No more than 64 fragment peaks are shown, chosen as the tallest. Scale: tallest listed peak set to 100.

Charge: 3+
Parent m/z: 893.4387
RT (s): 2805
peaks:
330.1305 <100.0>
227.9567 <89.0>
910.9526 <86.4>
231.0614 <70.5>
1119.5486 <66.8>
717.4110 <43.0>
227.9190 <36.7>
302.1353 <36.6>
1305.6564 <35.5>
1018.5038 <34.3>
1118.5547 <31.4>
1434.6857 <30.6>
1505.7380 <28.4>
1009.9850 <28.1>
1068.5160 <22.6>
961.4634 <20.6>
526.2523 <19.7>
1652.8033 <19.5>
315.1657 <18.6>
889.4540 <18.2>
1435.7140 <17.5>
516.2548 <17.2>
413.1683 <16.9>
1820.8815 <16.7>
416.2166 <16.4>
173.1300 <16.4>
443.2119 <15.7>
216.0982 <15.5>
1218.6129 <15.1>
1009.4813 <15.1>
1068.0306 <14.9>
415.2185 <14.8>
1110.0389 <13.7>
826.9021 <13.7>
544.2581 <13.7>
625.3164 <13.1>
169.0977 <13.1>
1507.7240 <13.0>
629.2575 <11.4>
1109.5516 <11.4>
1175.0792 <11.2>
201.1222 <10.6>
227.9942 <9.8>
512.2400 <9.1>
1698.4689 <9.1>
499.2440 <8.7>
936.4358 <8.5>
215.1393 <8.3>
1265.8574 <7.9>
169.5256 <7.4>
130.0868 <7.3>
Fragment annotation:
m/z 717.41: y5
m/z 889.45: y7 +GD
m/z 1018.50: y8 +E
m/z 1119.55: y9 +T
m/z 1218.61: y10 +V
m/z 1305.66: y11 +S
m/z 1434.69: y12 +E
m/z 1505.74: y13 +A
m/z 1652.80: y14 +F
m/z 826.90: y14++
m/z 1820.88: y16 +PA
m/z 910.95: y16++
m/z 961.46: y17++ +T
m/z 1068.03: y19++ +VN
m/z 1118.55: y20++ +T
m/z 1175.08: y21++ +I
m/z 231.06: b2 +N[Deamidated]D
m/z 330.13: b3 +V
m/z 443.21: b4 +I
m/z 544.26: b5 +T
m/z 130.09: y1-NH3
m/z 1009.99: y18-NH3++
m/z 1109.55: y20-H2O++
m/z 1110.04: y20-NH3++
m/z 526.25: b5-H2O
m/z 625.32: b6-H2O
m/z 1009.48: b10-NH3
m/z 302.14: a3
m/z 415.22: a4
m/z 169.10: int(PA)
m/z 173.13: int(TV-CO)
m/z 201.12: int(TV)
m/z 215.14: int(IT)
m/z 216.10: int(NT)
m/z 315.17: int(TVN)
m/z 416.22: int(TVNT)
Interpretation: N[Deamidated]DVITVNTPAFAESVTEGDVRWEK 98%
Mods: deamidation on N1; Monoisotopic mass: 2677.2871 Da; Explained intensity: 77%; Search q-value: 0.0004; Species: Heterocephalus glaber; Order taken from the database: N1-D2, V6-N7, P9-A10, G18-D19, V20-K24

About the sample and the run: Organisms in this study: Mus musculus and Heterocephalus glaber. The protein sample was treated with trypsin for digestion. How were the spectra acquired? On Orbitrap Exploris 480, using HCD.